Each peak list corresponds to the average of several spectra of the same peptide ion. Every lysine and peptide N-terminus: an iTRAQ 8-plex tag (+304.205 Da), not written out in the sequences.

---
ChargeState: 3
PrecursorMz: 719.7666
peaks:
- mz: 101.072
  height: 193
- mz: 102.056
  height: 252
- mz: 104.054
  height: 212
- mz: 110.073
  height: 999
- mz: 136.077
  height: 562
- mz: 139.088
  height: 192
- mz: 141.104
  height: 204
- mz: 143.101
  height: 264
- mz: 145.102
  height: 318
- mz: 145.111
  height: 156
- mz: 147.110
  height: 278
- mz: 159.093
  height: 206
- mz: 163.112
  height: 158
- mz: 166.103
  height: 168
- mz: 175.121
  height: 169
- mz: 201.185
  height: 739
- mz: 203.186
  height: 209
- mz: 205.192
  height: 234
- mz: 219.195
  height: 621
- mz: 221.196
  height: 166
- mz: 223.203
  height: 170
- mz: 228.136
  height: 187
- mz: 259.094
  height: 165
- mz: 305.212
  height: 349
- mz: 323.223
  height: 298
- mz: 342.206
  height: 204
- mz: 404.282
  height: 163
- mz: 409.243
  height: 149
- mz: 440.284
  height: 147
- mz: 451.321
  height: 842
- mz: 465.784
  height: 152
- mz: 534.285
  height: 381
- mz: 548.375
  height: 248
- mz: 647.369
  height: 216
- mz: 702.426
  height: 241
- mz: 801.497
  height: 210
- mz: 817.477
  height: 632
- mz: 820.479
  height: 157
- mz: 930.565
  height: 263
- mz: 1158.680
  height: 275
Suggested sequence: NDIAVLLDVVVNHK
Posterior probability: 0.99
Also possible: none
Theoretical neutral mass: 2156.2779 Da | Matched intensity: 39% | Source protein: Cytoplasmic alpha-amylase (amyA, P26612) | Species: Escherichia coli | Order not shown by the fragments: N1-D2, A4-V5, L7-D8, N12-H13
Matched peaks: 110.073 is Imm-H, 305.212 is tag ion, 342.206 is internal LLD, 451.321 is y1, 534.285 is b2, 647.369 is b3, 702.426 is y3, 801.497 is y4, 817.477 is b5, 930.565 is b6, 1158.680 is b8

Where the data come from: The sample was sourced from Escherichia coli. How were the ions fragmented? By HCD.